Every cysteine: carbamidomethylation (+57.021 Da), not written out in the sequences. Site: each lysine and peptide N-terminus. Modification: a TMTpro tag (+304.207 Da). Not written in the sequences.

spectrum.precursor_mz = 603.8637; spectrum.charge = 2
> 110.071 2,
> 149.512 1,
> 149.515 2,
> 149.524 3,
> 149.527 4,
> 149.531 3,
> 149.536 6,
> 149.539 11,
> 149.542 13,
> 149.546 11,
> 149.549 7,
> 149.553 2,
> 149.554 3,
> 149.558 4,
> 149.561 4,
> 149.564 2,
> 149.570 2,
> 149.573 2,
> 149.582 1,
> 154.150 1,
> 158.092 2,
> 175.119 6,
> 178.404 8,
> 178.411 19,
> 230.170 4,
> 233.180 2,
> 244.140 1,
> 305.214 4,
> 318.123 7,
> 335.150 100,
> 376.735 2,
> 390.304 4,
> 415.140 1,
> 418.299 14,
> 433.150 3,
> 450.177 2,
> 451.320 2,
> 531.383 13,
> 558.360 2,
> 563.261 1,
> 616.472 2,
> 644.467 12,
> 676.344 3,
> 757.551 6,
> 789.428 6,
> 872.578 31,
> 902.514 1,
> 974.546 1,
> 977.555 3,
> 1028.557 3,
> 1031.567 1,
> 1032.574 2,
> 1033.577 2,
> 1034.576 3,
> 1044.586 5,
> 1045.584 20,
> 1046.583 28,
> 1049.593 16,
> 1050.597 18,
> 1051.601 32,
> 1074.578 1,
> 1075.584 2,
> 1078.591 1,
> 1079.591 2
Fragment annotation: 158.092 [y1-NH3], 175.119 [y1], 305.214 [intact tag], 318.123 [y2-NH3], 335.150 [y2], 390.304 [a1], 418.299 [b1], 433.150 [y3-NH3], 450.177 [y3], 531.383 [b2], 563.261 [y4], 616.472 [a3], 644.467 [b3], 676.344 [y5], 757.551 [b4], 789.428 [y6], 872.578 [b5]
Candidate: LLLLDCR, 99%
PTMs: only the fixed ones
Theoretical neutral mass: 1205.7127 Da
Explained intensity: 45%
Bond coverage: 6 of 6
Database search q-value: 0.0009
Measured neutral mass: 1205.713 Da

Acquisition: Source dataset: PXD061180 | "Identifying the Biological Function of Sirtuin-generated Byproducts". Derived from Homo sapiens. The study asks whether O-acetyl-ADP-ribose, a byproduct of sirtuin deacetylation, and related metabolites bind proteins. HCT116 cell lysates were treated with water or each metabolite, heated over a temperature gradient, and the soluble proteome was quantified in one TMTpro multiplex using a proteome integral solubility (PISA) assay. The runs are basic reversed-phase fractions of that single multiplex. Enzyme: trypsin. Mass spectrometer: Orbitrap Fusion Lumos. Fragmentation method: HCD.